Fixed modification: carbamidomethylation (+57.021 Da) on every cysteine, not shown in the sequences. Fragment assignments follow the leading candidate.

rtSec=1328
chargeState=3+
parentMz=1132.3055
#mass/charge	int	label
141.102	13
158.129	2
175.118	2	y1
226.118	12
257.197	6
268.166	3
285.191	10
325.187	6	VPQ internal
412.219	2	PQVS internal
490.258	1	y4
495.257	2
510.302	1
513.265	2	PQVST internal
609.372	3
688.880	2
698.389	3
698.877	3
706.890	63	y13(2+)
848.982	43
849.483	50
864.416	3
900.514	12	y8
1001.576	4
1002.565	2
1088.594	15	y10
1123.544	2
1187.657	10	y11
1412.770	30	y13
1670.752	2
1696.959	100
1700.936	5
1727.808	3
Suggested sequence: EYKFQNALLVRYTKKVPQVSTPTLVEVSR at M+1 - strong, 90%
Chemical formula: C155H253N41O44
Protein: Albumin (ALB, P02768)
Position in protein: 424-452
Organism: Homo sapiens
Precursor neutral mass: 3393.895 Da (M+1 peak)
Stretches of unproven order: E1-V16, P17-Q18, S20-T21, P22-V25, E26-S28

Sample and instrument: Material from Homo sapiens was analysed. Recorded for this sample: run type: fraction series; strain: Jurkat; material: cell lysate; extract: ubiquitinated peptides (COFRADIC enrichment); method: Q Exactive. Note that fragmentation was by HCD.